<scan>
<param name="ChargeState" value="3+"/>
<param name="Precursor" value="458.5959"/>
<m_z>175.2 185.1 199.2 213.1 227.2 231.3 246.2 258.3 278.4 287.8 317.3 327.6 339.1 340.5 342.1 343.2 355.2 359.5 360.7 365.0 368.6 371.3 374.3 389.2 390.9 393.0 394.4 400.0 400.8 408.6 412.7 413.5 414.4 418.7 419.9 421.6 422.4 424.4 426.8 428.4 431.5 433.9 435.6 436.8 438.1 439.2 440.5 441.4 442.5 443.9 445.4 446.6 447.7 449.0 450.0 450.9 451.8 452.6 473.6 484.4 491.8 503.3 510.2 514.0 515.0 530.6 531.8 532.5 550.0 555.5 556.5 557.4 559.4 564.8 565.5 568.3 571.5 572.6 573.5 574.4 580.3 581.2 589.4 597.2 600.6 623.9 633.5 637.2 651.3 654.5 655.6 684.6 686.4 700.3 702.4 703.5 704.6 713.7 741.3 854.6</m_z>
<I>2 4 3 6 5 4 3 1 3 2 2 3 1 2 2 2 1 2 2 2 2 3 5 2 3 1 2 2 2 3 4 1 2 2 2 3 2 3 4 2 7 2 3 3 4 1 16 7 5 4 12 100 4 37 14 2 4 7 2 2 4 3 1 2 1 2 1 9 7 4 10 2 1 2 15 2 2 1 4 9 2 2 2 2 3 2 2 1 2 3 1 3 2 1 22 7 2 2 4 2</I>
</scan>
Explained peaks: y1 +R (175.2) | y2 +A (246.2) | y3 +Q (374.3) | y4 +A (445.4) | y5 +S (532.5) | y6 +T (633.5) | y12 2+ (574.4) | b2 +LI (227.2) | b7 (654.5) | y7-H2O (702.4) | a2 (199.2) | b7 isotope (655.6) | y7-H2O isotope (703.5)
Rank 1: LISAVLGSTSAQAR
Confidence in the match: 0.99
Modified residues: none; Residues whose order the peaks leave open: S3-G7

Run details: Organisms in this study: Bathymodiolus thermophilus and Bathymodiolus azoricus. Experimental condition: material: gill tissue. The protease here was trypsin. MS2 resolution: low (0.5 m/z tolerance).